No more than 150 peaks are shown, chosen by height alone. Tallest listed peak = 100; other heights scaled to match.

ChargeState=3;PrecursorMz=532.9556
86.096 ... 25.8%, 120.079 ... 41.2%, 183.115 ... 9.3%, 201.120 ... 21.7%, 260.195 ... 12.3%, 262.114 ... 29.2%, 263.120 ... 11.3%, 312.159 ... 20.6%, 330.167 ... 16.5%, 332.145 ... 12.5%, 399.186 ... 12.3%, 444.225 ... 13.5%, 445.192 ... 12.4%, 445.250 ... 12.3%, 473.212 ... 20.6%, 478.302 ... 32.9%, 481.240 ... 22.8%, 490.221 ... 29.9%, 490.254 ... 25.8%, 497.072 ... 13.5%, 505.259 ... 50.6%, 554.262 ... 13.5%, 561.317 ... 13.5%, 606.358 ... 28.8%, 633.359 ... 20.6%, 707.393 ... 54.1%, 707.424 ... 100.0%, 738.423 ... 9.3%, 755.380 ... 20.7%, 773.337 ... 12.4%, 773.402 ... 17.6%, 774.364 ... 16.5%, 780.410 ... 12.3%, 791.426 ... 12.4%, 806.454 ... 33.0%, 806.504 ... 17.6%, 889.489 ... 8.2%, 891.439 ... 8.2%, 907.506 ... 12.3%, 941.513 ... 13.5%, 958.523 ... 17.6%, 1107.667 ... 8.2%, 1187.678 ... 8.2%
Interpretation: FNLDLSTVTQAFLK (fairly confident, 90%)
Modifications: none
Molecular formula: C74H117N17O22
Calculated monoisotopic mass: 1595.8559 Da
Error: -6.8 ppm
Bonds covered: 7 of 13
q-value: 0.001
From protein: Telomeric repeat-binding factor 2-interacting protein 1 (TERF2IP, Q9NYB0)
Position in protein: 325-338
Taxon: Homo sapiens
Neutral mass: 1595.845 Da
Order not fixed by the main ion series: F1-N2, L3-D4, L5-S6, T7-V8, A11-F12, L13-K14
Matched peaks: 86.096 (Imm-L/I), 120.079 (Imm-F), 260.195 (y2), 262.114 (b2), 263.120 (b2 M+1), 445.250 (y8-H2O^2), 473.212 (b4-NH3), 478.302 (y4), 490.221 (b4), 606.358 (y5), 707.393 (y6), 774.364 (b7-NH3), 907.506 (y8)

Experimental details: Sample source (organism): Homo sapiens. The sample: material: induced pluripotent stem cells; strain: 32R1-P32. Digested with trypsin. Note that the instrument was TripleTOF 5600.